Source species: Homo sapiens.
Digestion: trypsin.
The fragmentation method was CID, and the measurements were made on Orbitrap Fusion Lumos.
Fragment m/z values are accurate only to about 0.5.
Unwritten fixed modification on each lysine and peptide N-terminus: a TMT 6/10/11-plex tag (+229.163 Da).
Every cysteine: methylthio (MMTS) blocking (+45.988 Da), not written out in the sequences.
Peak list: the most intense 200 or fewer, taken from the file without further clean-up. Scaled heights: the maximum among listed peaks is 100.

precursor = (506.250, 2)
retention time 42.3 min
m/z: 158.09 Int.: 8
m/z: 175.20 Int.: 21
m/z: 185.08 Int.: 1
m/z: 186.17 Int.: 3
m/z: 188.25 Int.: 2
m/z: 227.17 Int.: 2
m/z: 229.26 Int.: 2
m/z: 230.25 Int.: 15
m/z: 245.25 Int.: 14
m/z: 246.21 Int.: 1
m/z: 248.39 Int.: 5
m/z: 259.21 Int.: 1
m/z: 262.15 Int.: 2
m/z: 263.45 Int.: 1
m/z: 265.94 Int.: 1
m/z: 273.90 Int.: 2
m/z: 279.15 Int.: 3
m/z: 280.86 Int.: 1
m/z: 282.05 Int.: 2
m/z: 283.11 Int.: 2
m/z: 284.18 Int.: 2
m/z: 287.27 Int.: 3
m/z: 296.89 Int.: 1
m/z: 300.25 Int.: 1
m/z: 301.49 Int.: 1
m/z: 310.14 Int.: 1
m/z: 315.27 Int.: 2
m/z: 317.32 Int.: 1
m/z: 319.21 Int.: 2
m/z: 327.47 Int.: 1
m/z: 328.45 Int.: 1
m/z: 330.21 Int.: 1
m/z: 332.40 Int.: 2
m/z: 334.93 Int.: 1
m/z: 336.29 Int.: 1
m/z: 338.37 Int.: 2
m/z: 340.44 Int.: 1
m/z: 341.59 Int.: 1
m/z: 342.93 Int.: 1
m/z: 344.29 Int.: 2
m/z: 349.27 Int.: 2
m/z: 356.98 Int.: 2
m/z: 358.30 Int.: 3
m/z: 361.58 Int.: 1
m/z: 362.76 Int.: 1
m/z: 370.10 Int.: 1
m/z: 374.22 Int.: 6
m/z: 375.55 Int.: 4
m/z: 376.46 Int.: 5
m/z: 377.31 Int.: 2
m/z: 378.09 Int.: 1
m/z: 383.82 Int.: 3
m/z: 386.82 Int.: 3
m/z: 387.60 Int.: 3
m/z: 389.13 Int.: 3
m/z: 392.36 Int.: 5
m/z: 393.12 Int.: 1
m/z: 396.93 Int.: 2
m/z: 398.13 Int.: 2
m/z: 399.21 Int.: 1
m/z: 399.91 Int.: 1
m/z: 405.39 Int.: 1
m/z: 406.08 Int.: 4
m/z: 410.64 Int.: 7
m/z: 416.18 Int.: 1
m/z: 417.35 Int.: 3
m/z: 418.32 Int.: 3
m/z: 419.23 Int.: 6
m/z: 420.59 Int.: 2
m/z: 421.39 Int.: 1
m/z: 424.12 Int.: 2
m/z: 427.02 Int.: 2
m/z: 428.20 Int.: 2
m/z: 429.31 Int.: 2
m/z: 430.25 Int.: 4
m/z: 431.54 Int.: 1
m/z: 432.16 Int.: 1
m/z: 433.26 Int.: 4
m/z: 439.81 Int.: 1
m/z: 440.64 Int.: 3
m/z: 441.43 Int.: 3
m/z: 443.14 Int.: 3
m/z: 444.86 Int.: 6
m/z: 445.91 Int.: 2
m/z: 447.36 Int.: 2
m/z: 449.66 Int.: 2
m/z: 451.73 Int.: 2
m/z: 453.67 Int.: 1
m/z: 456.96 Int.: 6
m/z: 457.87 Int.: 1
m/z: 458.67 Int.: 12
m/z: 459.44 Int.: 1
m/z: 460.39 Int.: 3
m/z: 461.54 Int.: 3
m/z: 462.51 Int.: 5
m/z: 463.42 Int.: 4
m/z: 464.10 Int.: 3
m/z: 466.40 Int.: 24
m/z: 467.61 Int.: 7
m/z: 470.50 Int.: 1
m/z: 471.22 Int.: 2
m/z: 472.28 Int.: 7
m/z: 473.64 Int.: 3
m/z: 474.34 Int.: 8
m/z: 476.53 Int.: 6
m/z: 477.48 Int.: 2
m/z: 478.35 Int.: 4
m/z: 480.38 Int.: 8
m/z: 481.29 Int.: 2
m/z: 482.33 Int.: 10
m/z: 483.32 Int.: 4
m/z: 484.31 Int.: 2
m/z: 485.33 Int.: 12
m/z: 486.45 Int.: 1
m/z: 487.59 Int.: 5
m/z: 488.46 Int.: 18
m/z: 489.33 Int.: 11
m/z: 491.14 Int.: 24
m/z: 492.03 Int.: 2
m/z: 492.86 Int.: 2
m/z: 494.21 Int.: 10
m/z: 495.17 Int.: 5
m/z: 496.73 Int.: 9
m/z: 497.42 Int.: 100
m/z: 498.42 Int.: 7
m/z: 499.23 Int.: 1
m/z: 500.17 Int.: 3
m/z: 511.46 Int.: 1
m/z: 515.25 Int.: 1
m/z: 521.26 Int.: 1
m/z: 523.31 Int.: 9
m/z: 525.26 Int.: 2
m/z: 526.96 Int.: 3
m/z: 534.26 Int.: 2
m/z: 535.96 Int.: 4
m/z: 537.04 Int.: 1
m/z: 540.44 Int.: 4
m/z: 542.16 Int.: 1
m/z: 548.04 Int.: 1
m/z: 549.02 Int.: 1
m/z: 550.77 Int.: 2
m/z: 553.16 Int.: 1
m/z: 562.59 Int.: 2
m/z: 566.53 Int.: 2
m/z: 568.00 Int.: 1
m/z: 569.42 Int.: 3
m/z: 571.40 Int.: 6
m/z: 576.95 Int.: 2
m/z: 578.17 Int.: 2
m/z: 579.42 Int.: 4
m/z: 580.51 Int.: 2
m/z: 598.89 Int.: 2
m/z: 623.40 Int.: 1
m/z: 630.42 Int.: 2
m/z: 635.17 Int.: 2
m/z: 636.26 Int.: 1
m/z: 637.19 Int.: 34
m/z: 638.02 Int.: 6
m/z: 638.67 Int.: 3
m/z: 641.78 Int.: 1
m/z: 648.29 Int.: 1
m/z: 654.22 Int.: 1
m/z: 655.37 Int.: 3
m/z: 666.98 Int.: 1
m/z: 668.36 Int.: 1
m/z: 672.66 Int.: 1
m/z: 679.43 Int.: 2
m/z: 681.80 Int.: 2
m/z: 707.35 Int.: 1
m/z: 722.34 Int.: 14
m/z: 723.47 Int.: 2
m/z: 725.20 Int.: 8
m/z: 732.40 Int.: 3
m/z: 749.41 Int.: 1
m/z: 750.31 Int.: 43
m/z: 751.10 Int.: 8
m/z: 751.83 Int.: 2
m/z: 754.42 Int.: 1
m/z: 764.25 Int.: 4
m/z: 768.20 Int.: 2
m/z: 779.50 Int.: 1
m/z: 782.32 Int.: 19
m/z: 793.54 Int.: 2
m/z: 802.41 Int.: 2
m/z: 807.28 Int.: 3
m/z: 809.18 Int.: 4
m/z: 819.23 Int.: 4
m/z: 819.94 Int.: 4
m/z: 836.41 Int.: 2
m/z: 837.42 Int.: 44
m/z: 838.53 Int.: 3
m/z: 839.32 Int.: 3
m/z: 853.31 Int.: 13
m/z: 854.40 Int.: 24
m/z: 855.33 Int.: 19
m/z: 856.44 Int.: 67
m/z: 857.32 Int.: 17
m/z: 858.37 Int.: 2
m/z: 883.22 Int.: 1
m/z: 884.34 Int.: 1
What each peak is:
* 175.20 = y1+
* 262.15 = y2+
* 489.33 = y4+
* 725.20 = y6+
* 287.27 = b1+
* 374.22 = b2+
* 523.31 = b3+
* 637.19 = b4+
* 750.31 = b5+
* 837.42 = b6+
* 158.09 = y1-NH3+
* 358.30 = y3-NH3+
* 472.28 = y4-NH3+
* 732.40 = b5-H2O+
* 245.25 = y4++ or y2-NH3+
* 497.42 = parent-H2O++
* 638.02 = b4+ M+1
* 838.53 = b6+ M+1
Interpretation: GSCNLSR (near certain, 98%)
Molecular formula: C36[13C]4H71N12[15N]O13S2
Explained intensity: 32%
Bond coverage: 6 of 6
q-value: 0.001
Protein's organism: Homo sapiens
Precursor neutral mass: 1010.485 Da